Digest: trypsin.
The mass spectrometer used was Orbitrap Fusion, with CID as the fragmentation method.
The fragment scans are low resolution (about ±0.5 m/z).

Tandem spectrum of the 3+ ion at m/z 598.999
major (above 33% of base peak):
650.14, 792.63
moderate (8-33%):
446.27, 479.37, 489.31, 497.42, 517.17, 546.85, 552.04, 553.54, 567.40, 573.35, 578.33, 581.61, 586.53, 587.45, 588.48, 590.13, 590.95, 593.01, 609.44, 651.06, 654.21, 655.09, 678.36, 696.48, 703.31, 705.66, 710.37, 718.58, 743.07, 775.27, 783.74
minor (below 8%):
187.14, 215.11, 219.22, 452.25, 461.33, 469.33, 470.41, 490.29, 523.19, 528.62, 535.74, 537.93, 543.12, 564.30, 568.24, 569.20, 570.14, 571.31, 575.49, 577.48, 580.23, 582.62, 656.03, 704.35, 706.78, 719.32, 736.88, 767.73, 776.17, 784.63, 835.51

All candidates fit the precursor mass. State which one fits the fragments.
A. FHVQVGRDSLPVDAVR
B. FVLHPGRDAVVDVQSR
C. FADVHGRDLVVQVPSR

Pick B, FVLHPGRDAVVDVQSR.

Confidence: confident, 99%
Assignments:
mz,ion
219.22,a2
479.37,b4-H2O or y13(3+)
489.31,y4
497.42,b9(2+) or b4
517.17,y14(3+)
546.85,b10(2+)
587.45,b11-H2O(2+) or y5-NH3
650.14,y12(2+)
654.21,b12(2+)
703.31,y6
718.58,y13(2+)
775.27,y14(2+)